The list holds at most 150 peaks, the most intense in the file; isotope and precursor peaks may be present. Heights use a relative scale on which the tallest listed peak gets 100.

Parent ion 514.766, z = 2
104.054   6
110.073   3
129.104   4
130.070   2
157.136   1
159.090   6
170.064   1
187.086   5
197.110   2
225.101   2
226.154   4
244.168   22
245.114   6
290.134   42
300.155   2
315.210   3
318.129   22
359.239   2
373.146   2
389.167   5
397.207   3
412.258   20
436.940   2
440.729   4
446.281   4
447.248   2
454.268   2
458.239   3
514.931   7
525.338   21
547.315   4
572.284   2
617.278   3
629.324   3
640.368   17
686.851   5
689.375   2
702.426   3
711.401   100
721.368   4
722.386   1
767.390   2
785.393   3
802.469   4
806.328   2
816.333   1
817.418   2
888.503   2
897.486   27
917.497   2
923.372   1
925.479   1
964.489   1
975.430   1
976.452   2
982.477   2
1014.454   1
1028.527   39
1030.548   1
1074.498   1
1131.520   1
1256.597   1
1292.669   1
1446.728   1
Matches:
1. MWADIPAPK - 0.99
Formula: C48H73N11O12S | Intensity explained: 76% | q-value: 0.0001 | Source protein: Alpha-aminoadipic semialdehyde dehydrogenase (aldh7a1, A0A8P4GDB5) | Residues whose order the peaks leave open: P6-A7, P8-K9
Ions assigned: 104.05 immonium M, 129.10 y1-H2O, 159.09 immonium W, 226.15 y2-H2O, 244.17 y2, 290.13 a2, 300.16 internal-ADI, 318.13 b2, 389.17 b3, 397.21 internal-ADIP, 412.26 y4, 440.73 y8-NH3^2, 525.34 y5, 617.28 b5, 640.37 y6, 711.40 y7, 897.49 y8, 1028.53 prec

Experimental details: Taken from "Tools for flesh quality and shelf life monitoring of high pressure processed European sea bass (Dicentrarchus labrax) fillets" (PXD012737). Organism(s): Dicentrarchus labrax. Experimental condition: run type: pooled QC. Enzyme used for proteolysis: trypsin. Note that the instrument was TripleTOF 5600.